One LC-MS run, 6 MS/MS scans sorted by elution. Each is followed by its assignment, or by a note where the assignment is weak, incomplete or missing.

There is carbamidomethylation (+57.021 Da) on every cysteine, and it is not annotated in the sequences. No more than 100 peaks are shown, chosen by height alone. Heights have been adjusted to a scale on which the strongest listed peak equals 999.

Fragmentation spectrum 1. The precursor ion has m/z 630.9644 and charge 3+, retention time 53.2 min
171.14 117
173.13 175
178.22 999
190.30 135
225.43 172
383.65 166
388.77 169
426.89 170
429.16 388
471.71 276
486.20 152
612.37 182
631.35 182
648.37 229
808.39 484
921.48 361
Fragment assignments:
* 429.16 = b7^2
* 648.37 = y6
* 808.39 = y7
* 921.48 = y8
Top hit: MGAHYHCIICSATITR
How sure: 0.90
Calculated mass: 1889.8699 Da

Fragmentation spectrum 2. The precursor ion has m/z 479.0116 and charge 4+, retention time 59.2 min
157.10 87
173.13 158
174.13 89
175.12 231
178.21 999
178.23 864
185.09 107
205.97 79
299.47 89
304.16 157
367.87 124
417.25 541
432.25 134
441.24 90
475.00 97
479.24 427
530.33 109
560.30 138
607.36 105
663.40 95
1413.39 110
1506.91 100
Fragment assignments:
* 157.10 = a2
* 175.12 = y1
* 185.09 = b2
* 304.16 = y2
* 417.25 = y3
* 530.33 = y4
Top hit: SPLTQK(gg)HGLGYSLLER
How sure: 0.90
Calculated mass: 1912.0167 Da

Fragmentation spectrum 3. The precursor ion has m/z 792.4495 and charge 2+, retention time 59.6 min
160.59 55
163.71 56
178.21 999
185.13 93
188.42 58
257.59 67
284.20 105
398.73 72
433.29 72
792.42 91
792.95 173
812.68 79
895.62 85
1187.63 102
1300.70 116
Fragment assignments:
* 185.13 = b2
* 284.20 = b3
* 1187.63 = y9
* 1300.70 = y10
Top hit: LAVLSSSLTHWK(gg)K
How sure: 0.85
Other contenders: none of these (0.15)
Calculated mass: 1582.8831 Da

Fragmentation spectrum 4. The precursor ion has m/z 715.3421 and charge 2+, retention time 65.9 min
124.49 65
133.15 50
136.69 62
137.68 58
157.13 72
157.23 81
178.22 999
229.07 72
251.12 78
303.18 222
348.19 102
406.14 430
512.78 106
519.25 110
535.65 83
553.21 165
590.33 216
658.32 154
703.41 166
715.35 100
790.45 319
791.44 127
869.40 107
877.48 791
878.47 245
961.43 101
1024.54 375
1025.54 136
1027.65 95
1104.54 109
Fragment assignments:
* 348.19 = y3
* 406.14 = b3
* 512.78 = y8^2
* 553.21 = b4
* 590.33 = y4
* 703.41 = y5
* 715.35 = p^2
* 790.45 = y6
* 877.48 = y7
* 878.47 = y7 M+1
* 1024.54 = y8
* 1025.54 = y8 M+1
Top hit: (pyro)-QYMFSSLK(gg)NSK
How sure: 0.90
Other contenders: (pyro)-QYMFSSLKNSK(gg) (0.10)
These differ only in where the modification sits.
Calculated mass: 1428.6708 Da

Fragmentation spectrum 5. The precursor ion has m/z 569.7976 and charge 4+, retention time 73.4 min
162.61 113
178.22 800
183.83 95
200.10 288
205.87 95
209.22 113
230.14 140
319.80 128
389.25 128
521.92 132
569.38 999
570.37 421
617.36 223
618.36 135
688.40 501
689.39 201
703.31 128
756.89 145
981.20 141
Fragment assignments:
* 200.10 = b2
* 230.14 = y5^3
* 389.25 = y2
* 617.36 = y4
* 618.36 = y4 M+1
* 688.40 = y5
Top hit: AQGWQGLKEYDQALADLK(gg)K
How sure: 0.55
Other contenders: none of these (0.45)

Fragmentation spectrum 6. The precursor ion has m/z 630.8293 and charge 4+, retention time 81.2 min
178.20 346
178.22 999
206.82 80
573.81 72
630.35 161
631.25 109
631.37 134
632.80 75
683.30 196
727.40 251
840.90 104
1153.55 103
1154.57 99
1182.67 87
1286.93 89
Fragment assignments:
* 632.80 = y9-NH3^2
* 683.30 = y5
* 727.40 = b6
* 840.90 = y13^2
* 1153.55 = y8
Top hit: KQELEVLTANIQDLK(gg)EEYSR
How sure: 0.60
Other contenders: none of these (0.40)

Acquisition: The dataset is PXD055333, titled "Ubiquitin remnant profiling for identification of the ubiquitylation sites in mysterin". The sample material stems from Homo sapiens. Conditions of this sample: strain: HEK293T; material: cells; genotype: mysterin RING finger and RZ finger mutant (H4014N/H4509A) overexpression; extract: K-ε-GG ubiquitin remnant peptide enrichment. The protein sample was treated with trypsin for digestion. Which instrument and fragmentation? Orbitrap Fusion Lumos and HCD.